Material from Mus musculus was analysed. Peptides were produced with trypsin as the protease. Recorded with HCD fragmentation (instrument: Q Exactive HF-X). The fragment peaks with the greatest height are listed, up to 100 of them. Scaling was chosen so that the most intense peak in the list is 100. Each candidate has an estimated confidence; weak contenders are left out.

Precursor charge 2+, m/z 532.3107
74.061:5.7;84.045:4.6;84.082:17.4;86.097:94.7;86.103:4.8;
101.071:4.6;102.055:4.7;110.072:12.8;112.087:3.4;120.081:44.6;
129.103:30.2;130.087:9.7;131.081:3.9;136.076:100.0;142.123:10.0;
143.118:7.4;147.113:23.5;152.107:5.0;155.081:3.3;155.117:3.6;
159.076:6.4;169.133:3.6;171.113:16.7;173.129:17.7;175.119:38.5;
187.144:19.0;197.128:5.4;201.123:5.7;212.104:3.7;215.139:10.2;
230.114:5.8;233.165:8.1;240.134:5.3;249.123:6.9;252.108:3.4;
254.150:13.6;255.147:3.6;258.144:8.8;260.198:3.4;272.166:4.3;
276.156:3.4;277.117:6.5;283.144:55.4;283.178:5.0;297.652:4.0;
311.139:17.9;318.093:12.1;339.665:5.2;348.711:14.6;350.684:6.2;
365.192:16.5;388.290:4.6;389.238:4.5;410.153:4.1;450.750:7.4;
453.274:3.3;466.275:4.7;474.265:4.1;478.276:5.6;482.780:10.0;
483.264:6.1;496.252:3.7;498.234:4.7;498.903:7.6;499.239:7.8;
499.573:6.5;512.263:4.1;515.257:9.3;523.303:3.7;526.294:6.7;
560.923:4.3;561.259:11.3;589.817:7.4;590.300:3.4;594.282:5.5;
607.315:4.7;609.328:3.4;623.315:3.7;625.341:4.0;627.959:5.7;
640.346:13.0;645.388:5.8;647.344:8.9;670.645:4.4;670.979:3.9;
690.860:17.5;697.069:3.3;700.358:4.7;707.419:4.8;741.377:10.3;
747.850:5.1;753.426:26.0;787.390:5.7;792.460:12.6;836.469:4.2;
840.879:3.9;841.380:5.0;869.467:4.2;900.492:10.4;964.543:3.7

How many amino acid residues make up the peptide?
Its length is 9 residues.

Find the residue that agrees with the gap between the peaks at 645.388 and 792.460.
Measured gap 147.072 versus residue mass 147.068: a match to phenylalanine (F).

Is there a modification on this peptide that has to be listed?
No, nothing to report.

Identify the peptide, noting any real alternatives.
GTLFQEKLK - 0.98

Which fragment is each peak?
y1+ (147.113), y2+ (260.198), y3+ (388.290), y5+ (645.388), y6+ (792.460), y7++ (453.274), b2+ (159.076), b3+ (272.166), y1-H2O+ (129.103), y1-NH3+ (130.087), b3-H2O+ (254.150), b7-NH3+ (787.390), b8-NH3+ (900.492), b8-NH3++ (450.750), a2+ (131.081), precursor-H2O++ (523.303), imm. T (74.061), imm. E-H2O (84.045), imm. K-NH3 (84.082), imm. L/I (86.097), imm. Q (101.071), imm. E (102.055), imm. F (120.081)

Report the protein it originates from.
Sp110 nuclear body protein (Sp110, Q8BVK9), residues 371 to 379; it is shared, with other genes numbering 2.

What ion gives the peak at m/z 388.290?
The peak at m/z 388.290 is y3+: the last 3 residues (KLK), charge 1+.